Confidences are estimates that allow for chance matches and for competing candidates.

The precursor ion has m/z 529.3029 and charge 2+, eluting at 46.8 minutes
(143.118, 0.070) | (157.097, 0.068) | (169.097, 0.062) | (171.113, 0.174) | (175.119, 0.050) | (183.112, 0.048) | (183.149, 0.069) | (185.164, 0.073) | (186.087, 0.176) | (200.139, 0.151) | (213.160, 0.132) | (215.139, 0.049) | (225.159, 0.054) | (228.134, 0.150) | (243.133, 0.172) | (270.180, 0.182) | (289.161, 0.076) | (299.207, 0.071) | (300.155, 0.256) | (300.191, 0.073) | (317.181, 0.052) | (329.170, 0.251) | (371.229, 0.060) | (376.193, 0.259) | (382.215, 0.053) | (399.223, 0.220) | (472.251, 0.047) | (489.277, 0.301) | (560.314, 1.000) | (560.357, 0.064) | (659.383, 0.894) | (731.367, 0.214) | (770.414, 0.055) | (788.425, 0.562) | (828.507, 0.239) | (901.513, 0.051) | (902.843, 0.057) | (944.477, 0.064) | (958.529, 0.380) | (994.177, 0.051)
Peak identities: 175.119 is y1, 289.161 is y2, 376.193 is y3, 489.277 is y4, 560.314 is y5, 659.383 is y6, 788.425 is y7, 901.513 is y8, 958.529 is y9, 157.097 is b2, 270.180 is b3, 399.223 is b4, 472.251 is y4-NH3, 770.414 is y7-H2O, 371.229 is a4, 143.118 is int GL-CO, 171.113 is int GL, 215.139 is int LE-CO, 243.133 is int LE, 300.155 is int GLE
Best match: VGLEVAISNR
Reliability: 99%
Other candidates: nothing close
Calculated mass: 1056.5928 Da | Precursor mass error: -1.4 ppm | Bond coverage: 9 of 9 | Neutral mass: 1056.591 Da | Residues whose order the peaks leave open: none

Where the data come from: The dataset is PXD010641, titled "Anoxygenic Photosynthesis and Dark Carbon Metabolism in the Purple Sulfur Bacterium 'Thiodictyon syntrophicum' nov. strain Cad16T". The sample was taken from Candidatus Thiodictyon syntrophicum str. Cad16. Enzyme used for proteolysis: trypsin. Acquisition details: instrument Q Exactive, fragmentation HCD.